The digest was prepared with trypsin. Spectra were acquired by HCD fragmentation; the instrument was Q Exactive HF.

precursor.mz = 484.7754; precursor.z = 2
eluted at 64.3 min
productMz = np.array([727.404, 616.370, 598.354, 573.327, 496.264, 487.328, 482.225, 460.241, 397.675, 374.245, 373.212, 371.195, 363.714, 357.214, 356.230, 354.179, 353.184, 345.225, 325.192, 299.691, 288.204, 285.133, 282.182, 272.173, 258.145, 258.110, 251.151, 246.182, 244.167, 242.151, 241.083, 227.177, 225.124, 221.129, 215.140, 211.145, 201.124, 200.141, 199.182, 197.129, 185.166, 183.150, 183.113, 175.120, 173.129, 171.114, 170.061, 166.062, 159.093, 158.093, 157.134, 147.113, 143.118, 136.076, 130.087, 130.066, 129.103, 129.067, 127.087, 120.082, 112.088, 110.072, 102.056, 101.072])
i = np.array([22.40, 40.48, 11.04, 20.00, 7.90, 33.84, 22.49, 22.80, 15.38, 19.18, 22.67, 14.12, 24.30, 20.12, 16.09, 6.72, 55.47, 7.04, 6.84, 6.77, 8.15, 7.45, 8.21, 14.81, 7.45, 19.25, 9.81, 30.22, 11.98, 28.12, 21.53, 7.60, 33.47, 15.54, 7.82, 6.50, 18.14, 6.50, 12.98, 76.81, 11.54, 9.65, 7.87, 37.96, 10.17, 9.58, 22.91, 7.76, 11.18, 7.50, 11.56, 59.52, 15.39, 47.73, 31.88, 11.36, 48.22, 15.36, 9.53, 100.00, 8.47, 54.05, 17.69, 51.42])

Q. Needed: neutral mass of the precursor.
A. Neutral mass = 2 × (m/z − 1.00728) = 967.536 Da.

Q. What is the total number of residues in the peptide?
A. 7 residues long.

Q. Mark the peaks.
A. 101.072 immonium Q; 102.056 immonium E; 112.088 immonium R-NH3; 158.093 y1-NH3; 175.120 y1; 197.129 a2; 225.124 b2; 325.192 a3; 353.184 b3; 363.714 y5-H2O^2; 371.195 int(LQE); 482.225 b4; 487.328 y3; 598.354 y4-H2O; 616.370 y4; 727.404 y5-NH3

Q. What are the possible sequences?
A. [-17.0265]-QLQERRR, highly likely

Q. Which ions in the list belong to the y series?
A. y1, y3 and y4.